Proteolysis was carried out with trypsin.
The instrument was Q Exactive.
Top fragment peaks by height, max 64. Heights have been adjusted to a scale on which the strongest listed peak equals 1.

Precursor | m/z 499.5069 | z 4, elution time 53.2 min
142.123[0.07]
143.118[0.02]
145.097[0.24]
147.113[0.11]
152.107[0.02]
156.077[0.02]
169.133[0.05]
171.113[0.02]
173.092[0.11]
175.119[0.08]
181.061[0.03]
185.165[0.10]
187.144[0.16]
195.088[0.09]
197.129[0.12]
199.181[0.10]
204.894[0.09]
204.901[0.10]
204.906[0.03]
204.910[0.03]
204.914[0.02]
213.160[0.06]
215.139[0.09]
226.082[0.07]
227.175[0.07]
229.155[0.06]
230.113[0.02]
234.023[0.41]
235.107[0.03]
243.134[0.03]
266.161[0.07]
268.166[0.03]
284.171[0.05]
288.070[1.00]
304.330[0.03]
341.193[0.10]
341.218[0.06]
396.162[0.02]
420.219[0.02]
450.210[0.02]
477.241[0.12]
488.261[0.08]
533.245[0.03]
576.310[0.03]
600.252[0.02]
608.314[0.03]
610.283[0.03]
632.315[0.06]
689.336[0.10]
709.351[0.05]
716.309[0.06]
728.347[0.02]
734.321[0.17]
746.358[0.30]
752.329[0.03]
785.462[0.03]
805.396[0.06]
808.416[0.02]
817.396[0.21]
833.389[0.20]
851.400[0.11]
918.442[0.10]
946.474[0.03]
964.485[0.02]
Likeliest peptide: ENLGHSNVILTAGGGSFGHK
Confidence: 99%
PTMs: none
Chemical formula: C86H135N27O28
Theoretical neutral mass: 1993.9970 Da
Error: +0.8 ppm
Share of listed intensity explained: 33%
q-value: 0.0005
From protein: ribulose-bisphosphate carboxylase (rbcL, A0A1Q9DR79)
Protein positions: 712-731
Precursor neutral mass: 1993.998 Da
Specificity: one end was not made by the enzyme
Fragment assignments: 746.358: y8 | 817.396: y9 | 833.389: b8-H2O | 734.321: b7-H2O | 147.113: y1 | 851.400: b8 | 918.442: y10 | 341.193: y3 | 689.336: y7 | 488.261: y4 | 226.082: b2-H2O | 266.161: y2-H2O | 632.315: y6 | 284.171: y2 | 752.329: b7 | 533.245: b5-H2O | 946.474: b9-H2O | 964.485: b9 | 728.347: y8-H2O | 230.113: int TAG | 396.162: int GHSN